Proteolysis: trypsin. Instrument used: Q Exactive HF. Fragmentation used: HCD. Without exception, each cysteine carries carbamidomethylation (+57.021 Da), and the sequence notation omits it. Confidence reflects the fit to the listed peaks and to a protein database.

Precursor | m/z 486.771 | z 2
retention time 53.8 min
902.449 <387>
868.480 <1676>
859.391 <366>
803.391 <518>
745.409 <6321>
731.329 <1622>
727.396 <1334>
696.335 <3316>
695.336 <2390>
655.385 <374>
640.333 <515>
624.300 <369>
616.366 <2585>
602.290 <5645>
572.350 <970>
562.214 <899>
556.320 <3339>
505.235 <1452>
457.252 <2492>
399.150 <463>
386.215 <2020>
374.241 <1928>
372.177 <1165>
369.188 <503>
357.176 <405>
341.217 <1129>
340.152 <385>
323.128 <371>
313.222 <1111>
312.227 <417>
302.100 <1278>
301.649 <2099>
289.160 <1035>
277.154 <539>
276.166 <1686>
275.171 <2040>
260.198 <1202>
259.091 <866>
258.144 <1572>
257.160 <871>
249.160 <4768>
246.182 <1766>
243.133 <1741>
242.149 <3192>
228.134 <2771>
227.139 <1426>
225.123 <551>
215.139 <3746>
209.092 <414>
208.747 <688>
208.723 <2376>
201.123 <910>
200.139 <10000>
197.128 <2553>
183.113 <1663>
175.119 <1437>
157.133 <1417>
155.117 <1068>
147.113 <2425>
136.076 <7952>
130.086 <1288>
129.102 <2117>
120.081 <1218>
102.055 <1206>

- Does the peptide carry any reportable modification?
  None to report.

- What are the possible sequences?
  NLEEIVQK
Match probability: 0.95

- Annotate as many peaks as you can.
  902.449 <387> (?)
868.480 <1676> (?)
859.391 <366> (?)
803.391 <518> (?)
745.409 <6321> (y6)
731.329 <1622> (?)
727.396 <1334> (y6-H2O)
696.335 <3316> (?)
695.336 <2390> (?)
655.385 <374> (?)
640.333 <515> (?)
624.300 <369> (?)
616.366 <2585> (y5)
602.290 <5645> (?)
572.350 <970> (?)
562.214 <899> (?)
556.320 <3339> (?)
505.235 <1452> (?)
457.252 <2492> (?)
399.150 <463> (?)
386.215 <2020> (?)
374.241 <1928> (y3)
372.177 <1165> (int. LEE)
369.188 <503> (?)
357.176 <405> (b3)
341.217 <1129> (int. IVQ)
340.152 <385> (b3-NH3)
323.128 <371> (?)
313.222 <1111> (?)
312.227 <417> (?)
302.100 <1278> (?)
301.649 <2099> (?)
289.160 <1035> (?)
277.154 <539> (?)
276.166 <1686> (?)
275.171 <2040> (y2)
260.198 <1202> (?)
259.091 <866> (?)
258.144 <1572> (y2-NH3)
257.160 <871> (y2-H2O)
249.160 <4768> (?)
246.182 <1766> (?)
243.133 <1741> (?)
242.149 <3192> (?)
228.134 <2771> (b2)
227.139 <1426> (?)
225.123 <551> (?)
215.139 <3746> (?)
209.092 <414> (?)
208.747 <688> (?)
208.723 <2376> (?)
201.123 <910> (?)
200.139 <10000> (a2)
197.128 <2553> (?)
183.113 <1663> (?)
175.119 <1437> (?)
157.133 <1417> (?)
155.117 <1068> (?)
147.113 <2425> (y1)
136.076 <7952> (?)
130.086 <1288> (y1-NH3)
129.102 <2117> (y1-H2O)
120.081 <1218> (?)
102.055 <1206> (immonium E)
Another precursor seems to contribute: KIPDDAYVVAPNR, charge 3, m/z 486.60; its peaks: y1 = 175.12, y2 = 289.16, y3 = 386.22, y4 = 457.25, y5 = 556.32, b6 = 640.33, y6 = 655.39, b7 = 803.39